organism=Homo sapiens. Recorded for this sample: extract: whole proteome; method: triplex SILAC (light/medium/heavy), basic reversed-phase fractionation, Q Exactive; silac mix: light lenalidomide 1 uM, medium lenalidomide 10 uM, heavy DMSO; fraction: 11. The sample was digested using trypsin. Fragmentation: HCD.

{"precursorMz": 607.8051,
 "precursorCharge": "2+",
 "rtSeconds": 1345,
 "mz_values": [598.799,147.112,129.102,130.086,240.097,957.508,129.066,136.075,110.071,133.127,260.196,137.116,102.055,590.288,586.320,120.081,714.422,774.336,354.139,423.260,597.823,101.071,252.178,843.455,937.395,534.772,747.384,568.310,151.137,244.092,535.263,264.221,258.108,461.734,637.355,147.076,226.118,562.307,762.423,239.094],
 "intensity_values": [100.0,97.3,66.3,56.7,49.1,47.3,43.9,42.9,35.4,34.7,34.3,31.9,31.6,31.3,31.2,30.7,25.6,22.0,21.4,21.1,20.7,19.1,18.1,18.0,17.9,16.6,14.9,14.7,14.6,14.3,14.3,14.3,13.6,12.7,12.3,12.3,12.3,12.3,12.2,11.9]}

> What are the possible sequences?
EQNEKYYLK
Reliability: 99%

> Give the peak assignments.
* 598.799 = p-H2O++
* 147.112 = y1
* 129.102 = y1-H2O
* 130.086 = y1-NH3
* 240.097 = b2-H2O
* 957.508 = y7
* 136.075 = immonium Y
* 260.196 = y2
* 102.055 = a1
* 586.320 = y4
* 714.422 = y5
* 774.336 = b6-H2O
* 354.139 = b3-H2O
* 423.260 = y3
* 101.071 = immonium Q
* 843.455 = y6
* 937.395 = b7-H2O
* 534.772 = y8-NH3++
* 568.310 = y4-H2O
* 244.092 = int(NE)
* 258.108 = b2

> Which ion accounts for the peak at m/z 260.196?
The m/z 260.196 peak is y2, meaning the last 2 residues (LK), charge 1+.

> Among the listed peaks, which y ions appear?
y1, y2, y3, y4, y5, y6 and y7.